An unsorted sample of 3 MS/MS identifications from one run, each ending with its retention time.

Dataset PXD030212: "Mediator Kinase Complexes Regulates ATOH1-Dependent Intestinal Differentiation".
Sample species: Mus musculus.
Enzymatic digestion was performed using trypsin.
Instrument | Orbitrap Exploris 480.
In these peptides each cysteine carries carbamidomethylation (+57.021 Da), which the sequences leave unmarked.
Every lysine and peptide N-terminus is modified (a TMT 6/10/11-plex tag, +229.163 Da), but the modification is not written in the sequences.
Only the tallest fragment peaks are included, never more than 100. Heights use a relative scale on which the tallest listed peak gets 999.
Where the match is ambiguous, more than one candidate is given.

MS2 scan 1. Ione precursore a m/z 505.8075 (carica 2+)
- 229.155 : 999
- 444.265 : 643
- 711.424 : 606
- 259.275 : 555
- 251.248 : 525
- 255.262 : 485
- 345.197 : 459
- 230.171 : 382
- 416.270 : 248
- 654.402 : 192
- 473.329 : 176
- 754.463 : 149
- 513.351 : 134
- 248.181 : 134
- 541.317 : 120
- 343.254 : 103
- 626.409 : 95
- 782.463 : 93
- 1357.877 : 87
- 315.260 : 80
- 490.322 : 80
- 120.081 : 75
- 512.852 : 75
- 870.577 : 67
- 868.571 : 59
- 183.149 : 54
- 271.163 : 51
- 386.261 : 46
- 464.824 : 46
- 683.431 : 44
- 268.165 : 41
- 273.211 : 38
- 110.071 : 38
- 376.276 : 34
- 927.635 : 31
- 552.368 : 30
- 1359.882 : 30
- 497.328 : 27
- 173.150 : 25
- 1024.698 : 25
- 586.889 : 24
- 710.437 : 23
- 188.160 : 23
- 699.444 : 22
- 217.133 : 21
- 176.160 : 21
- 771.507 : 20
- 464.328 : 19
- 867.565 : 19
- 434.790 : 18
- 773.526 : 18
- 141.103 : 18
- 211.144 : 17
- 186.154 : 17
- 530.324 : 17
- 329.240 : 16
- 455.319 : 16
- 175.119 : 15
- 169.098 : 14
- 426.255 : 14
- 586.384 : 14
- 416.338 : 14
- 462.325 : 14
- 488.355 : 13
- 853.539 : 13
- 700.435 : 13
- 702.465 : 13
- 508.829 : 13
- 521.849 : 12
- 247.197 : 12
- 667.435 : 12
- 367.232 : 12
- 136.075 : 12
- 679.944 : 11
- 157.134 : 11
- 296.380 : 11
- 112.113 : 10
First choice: DVPLGAPL - 98%
Ion assignments: int AP-28 (141.103), int AP (169.098), y2-18 (211.144), y2 (229.155), cleaved tag (230.171), int PLG (268.165), b1 (345.197), int VPLG (367.232), a2 (416.270), b2-18 (426.255), b2 (444.265), b3 (541.317), a4 (626.409), b4 (654.402), a5 (683.431), b5 (711.424), a6 (754.463), b6 (782.463)
RT (min): 107.3

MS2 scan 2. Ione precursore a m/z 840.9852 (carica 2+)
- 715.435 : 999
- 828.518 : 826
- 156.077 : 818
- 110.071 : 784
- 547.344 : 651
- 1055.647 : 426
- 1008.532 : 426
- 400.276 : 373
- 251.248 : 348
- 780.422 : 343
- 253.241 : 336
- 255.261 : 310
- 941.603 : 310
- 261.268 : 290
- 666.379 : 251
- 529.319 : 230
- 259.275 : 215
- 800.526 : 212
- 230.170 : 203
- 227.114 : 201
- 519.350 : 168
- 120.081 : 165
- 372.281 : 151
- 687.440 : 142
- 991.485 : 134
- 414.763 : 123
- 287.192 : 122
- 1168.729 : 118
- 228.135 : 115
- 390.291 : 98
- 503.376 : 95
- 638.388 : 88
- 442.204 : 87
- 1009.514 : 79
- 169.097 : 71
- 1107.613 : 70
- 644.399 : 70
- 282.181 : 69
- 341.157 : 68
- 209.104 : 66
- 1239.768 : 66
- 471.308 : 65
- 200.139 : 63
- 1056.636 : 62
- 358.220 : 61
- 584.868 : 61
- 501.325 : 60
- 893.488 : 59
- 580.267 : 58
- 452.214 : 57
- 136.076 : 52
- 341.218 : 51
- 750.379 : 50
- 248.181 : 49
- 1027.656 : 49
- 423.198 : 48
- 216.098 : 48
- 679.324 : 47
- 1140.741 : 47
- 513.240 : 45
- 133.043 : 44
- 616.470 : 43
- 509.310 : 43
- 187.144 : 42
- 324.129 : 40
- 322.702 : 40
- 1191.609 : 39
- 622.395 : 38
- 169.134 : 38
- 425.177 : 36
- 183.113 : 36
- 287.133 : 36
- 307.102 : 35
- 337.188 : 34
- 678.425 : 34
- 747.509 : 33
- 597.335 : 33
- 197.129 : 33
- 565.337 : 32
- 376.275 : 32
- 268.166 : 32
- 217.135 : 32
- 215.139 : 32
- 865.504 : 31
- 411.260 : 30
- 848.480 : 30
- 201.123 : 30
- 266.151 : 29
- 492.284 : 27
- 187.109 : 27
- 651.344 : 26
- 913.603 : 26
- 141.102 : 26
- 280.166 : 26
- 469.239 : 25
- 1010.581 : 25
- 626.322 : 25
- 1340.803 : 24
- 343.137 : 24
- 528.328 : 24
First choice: GLFPAILNLATNAH - 99%
Ion assignments: Imm-H (110.071), Imm-F (120.081), int PA-28 (141.102), y1 (156.077), int PA (169.097), int LN-28 (200.139), y2-18 (209.104), int TN (216.098), y2 (227.114), int LN (228.135), cleaved tag (230.170), int PAI (282.181), int ATN (287.133), b1 (287.192), y3-17 (324.129), y3 (341.157), int ILN (341.218), a2 (372.281), b2 (400.276), y4-17 (425.177), y4 (442.204), int PAILN (509.310), y5 (513.240), a3 (519.350), b3 (547.344), int PAILNL (622.395), y6 (626.322), b4 (644.399), a5 (687.440), b5 (715.435), a6 (800.526), b6 (828.518), a7 (913.603), b7 (941.603), a8 (1027.656), b8 (1055.647), a9 (1140.741), b9 (1168.729), b10 (1239.768), b11 (1340.803)
RT (min): 137.3

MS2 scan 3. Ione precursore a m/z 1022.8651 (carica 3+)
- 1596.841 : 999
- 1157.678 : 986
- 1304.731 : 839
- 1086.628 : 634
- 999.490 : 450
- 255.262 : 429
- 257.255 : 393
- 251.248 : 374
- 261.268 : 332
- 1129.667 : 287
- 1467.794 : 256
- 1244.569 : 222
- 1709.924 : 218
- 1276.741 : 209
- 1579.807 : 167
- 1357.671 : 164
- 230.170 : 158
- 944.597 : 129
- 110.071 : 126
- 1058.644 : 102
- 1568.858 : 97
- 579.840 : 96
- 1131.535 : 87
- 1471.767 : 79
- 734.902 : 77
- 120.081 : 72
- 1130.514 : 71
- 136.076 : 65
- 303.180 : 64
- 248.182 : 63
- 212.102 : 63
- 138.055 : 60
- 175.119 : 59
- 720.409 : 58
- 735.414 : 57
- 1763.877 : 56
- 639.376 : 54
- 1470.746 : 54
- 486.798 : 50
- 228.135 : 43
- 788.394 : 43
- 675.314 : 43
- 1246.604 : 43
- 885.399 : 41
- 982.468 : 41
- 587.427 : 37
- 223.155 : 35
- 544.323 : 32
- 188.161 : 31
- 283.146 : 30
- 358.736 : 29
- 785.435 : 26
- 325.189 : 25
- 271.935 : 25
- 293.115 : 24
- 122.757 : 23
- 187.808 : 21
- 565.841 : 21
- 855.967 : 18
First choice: KEQQNAFYEILNMPNLNEEQR - 99%
Ion assignments: Imm-F (120.081), Imm-Y (136.076), y1 (175.119), int PN (212.102), int LN (228.135), cleaved tag (230.170), int YE (293.115), y2 (303.180), int PNL (325.189), b2^2+ (358.736), b4^2+ (486.798), b1 (587.427), y5 (675.314), y6 (788.394), y7-17 (885.399), y8-17 (982.468), y8 (999.490), b5 (1086.628), a6 (1129.667), y9 (1130.514), b6 (1157.678), y10 (1244.569), a7 (1276.741), b7 (1304.731), y11 (1357.671), b8 (1467.794), y12 (1470.746), a9 (1568.858), b9-17 (1579.807), b9 (1596.841), b10 (1709.924)
RT (min): 109.1